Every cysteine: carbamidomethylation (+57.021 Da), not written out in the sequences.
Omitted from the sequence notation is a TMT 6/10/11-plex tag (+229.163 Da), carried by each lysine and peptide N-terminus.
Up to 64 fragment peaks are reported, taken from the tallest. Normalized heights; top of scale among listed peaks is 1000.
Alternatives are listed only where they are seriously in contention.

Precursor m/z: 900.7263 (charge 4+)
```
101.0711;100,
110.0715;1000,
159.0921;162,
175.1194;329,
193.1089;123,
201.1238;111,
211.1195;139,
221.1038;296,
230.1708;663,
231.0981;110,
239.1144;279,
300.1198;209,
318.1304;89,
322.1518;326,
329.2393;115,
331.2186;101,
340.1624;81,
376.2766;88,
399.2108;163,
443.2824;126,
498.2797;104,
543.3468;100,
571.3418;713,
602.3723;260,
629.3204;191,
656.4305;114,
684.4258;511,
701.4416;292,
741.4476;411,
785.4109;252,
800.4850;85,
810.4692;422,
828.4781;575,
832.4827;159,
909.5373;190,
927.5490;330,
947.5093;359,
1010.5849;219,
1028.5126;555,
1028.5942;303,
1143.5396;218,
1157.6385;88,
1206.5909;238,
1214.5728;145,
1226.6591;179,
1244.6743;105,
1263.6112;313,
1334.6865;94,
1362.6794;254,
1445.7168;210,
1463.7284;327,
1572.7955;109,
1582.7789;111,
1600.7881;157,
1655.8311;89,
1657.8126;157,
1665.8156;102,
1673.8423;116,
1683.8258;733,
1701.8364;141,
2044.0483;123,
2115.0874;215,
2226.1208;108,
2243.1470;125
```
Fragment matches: y1 175.1194, y3 399.2108, y4 498.2797, y5 629.3204, y7 785.4109, y9 1028.5126, y10 1143.5396, y11 1214.5728, y16 2044.0483, y17 2115.0874, y18 2243.1470, b1 329.2393, b2 443.2824, b3 571.3418, b4 684.4258, b5 741.4476, b6 828.4781, b7 927.5490, b8 1028.5942, b9 1157.6385, b10 1244.6743, y18-NH3 2226.1208, b6-H2O 810.4692, b7-H2O 909.5373, b8-H2O 1010.5849, b10-H2O 1226.6591, a3 543.3468, a4 656.4305, a6 800.4850, VT internal 201.1238, TE internal 231.0981, TES-H2O internal 300.1198, TES internal 318.1304, immonium Q 101.0711, immonium H 110.0715, immonium W 159.0921, intact tag 230.1708
Plausible peptides:
1) VNQIGSVTESLQACKLAQAN[Deamidated]GWGVMVSHR - secure, 99%
Formula: C149[13C]8H257N43[15N]2O47S2; Calculated monoisotopic mass: 3598.8754 Da; Precursor error: +0.2 ppm; Cleavages seen: 21 of 28; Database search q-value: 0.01; Species: Homo sapiens; Order taken from the database: C14-Q18, G21-W22, G23-V24, S27-H28

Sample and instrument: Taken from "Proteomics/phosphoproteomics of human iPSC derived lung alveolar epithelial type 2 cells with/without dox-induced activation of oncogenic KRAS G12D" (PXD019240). Source species: Homo sapiens. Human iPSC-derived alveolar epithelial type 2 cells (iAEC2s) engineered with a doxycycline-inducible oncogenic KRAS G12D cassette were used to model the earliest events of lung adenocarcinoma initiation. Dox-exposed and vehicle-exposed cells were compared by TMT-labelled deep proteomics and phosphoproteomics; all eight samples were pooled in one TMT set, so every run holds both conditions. Enzyme used for proteolysis: trypsin. The measurements were made on Q Exactive HF-X. Fragment peaks have been charge-reduced to 1+ wherever their charge could be determined.